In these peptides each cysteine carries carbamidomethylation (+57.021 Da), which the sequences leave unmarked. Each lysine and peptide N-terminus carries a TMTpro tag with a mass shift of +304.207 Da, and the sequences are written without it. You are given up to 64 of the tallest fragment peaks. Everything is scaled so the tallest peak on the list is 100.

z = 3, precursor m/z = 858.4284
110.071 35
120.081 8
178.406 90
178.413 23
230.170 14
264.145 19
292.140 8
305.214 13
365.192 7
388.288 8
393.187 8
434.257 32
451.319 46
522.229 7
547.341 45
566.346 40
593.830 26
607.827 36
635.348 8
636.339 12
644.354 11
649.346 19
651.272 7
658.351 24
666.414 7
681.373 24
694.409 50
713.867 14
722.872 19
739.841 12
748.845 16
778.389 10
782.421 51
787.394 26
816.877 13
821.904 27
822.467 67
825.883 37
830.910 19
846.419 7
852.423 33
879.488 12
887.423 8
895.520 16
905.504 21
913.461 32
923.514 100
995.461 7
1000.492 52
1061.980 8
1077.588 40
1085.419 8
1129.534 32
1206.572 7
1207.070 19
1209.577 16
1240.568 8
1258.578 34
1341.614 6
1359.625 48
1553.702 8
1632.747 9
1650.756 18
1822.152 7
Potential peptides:
* ELFQTPGHTEESMTDDK - almost certain, 99%
Molecular formula: C98[13C]14H175N23[15N]4O39S
Monoisotopic mass: 2572.2612 Da
Error: +0.8 ppm
Backbone bonds with an ion: 16 of 16
Organism: Homo sapiens
Precursor neutral mass: 2572.263 Da
Order not shown by the fragments: none
Fragment ions: 451.32 y1 | 566.35 y2 | 681.37 y3 | 782.42 y4 | 913.46 y5 | 1000.49 y6 | 1129.53 y7 | 1258.58 y8 | 1359.63 y9 | 748.85 y10++ | 1553.70 y11 | 1650.76 y12 | 825.88 y12++ | 434.26 b1 | 547.34 b2 | 694.41 b3 | 822.47 b4 | 923.51 b5 | 1077.59 b7 | 607.83 b8++ | 658.35 b9++ | 722.87 b10++ | 787.39 b11++ | 830.91 b12++ | 1061.98 b16++ | 1240.57 y8-H2O | 1341.61 y9-H2O | 739.84 y10-H2O++ | 1632.75 y12-H2O | 816.88 y12-H2O++ | 905.50 b5-H2O | 649.35 b9-H2O++ | 713.87 b10-H2O++ | 778.39 b11-H2O++ | 821.90 b12-H2O++ | 887.42 b13-H2O++ | 995.46 b15-H2O++ | 666.41 a3 | 895.52 a5 | 852.42 prec-H2O+++ | 292.14 internal-PGH | 393.19 internal-TPGH | 522.23 internal-PGHTE | 651.27 internal-PGHTEE | 110.07 immonium H | 120.08 immonium F | 305.21 whole tag

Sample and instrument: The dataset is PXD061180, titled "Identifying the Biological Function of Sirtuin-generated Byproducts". The biological source of the sample is Homo sapiens. Enzyme used for proteolysis: trypsin. The peptide ions were fragmented by HCD; the mass spectrometer was Orbitrap Fusion Lumos.